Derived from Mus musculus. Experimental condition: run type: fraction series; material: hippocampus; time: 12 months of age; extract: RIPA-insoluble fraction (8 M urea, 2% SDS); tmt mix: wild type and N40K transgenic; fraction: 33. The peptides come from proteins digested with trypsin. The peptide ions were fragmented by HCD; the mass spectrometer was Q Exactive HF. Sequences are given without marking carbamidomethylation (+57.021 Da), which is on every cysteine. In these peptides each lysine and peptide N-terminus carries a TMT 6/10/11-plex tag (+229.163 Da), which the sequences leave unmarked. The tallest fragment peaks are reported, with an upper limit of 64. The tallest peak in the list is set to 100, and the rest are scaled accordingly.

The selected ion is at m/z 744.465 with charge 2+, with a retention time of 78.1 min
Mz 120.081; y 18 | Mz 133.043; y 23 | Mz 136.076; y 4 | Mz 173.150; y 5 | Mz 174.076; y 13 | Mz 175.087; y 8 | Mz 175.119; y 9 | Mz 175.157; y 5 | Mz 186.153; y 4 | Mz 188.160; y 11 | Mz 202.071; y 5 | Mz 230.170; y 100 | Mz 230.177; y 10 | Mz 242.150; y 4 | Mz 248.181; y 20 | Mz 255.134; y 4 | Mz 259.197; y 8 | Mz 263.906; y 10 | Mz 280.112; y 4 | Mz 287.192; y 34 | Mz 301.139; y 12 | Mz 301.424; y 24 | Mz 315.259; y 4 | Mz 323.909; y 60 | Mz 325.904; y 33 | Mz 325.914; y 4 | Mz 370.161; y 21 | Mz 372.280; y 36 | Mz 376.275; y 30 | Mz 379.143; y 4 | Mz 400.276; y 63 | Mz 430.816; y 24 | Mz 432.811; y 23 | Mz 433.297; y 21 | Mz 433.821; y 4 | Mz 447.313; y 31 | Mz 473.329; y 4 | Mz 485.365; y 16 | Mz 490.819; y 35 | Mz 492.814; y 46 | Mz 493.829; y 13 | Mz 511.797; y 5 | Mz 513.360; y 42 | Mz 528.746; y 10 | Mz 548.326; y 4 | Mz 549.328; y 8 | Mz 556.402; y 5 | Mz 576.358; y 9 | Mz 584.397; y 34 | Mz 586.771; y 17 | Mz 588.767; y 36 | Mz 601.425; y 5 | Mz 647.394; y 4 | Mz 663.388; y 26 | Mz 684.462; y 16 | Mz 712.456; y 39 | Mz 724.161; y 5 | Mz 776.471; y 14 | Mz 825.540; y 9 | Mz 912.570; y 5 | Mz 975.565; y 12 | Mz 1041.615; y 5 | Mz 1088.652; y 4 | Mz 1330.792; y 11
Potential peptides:
1. GLLAQLSEAK | 0.99
Mods: only the fixed ones; Monoisotopic mass: 1486.9125 Da; Intensity explained: 48%; From protein: Ecotropic viral integration site 5 protein (Evi5, P97366); Order not fixed by the main ion series: none
Ion assignments:
Mz 120.081; y 18; label ? | Mz 133.043; y 23; label ? | Mz 136.076; y 4; label ? | Mz 173.150; y 5; label ? | Mz 174.076; y 13; label ? | Mz 175.087; y 8; label ? | Mz 175.119; y 9; label ? | Mz 175.157; y 5; label ? | Mz 186.153; y 4; label ? | Mz 188.160; y 11; label ? | Mz 202.071; y 5; label ? | Mz 230.170; y 100; label intact tag | Mz 230.177; y 10; label ? | Mz 242.150; y 4; label ? | Mz 248.181; y 20; label ? | Mz 255.134; y 4; label ? | Mz 259.197; y 8; label a1 | Mz 263.906; y 10; label ? | Mz 280.112; y 4; label ? | Mz 287.192; y 34; label b1 | Mz 301.139; y 12; label ? | Mz 301.424; y 24; label ? | Mz 315.259; y 4; label ? | Mz 323.909; y 60; label ? | Mz 325.904; y 33; label ? | Mz 325.914; y 4; label ? | Mz 370.161; y 21; label ? | Mz 372.280; y 36; label a2 | Mz 376.275; y 30; label y1 | Mz 379.143; y 4; label ? | Mz 400.276; y 63; label b2 | Mz 430.816; y 24; label ? | Mz 432.811; y 23; label ? | Mz 433.297; y 21; label ? | Mz 433.821; y 4; label ? | Mz 447.313; y 31; label y2 | Mz 473.329; y 4; label ? | Mz 485.365; y 16; label a3 | Mz 490.819; y 35; label ? | Mz 492.814; y 46; label ? | Mz 493.829; y 13; label ? | Mz 511.797; y 5; label ? | Mz 513.360; y 42; label b3 | Mz 528.746; y 10; label ? | Mz 548.326; y 4; label ? | Mz 549.328; y 8; label ? | Mz 556.402; y 5; label a4 | Mz 576.358; y 9; label y3 | Mz 584.397; y 34; label b4 | Mz 586.771; y 17; label ? | Mz 588.767; y 36; label ? | Mz 601.425; y 5; label ? | Mz 647.394; y 4; label ? | Mz 663.388; y 26; label y4 | Mz 684.462; y 16; label a5 | Mz 712.456; y 39; label b5 | Mz 724.161; y 5; label ? | Mz 776.471; y 14; label y5 | Mz 825.540; y 9; label b6 | Mz 912.570; y 5; label b7 | Mz 975.565; y 12; label y7 | Mz 1041.615; y 5; label b8 | Mz 1088.652; y 4; label y8 | Mz 1330.792; y 11; label ?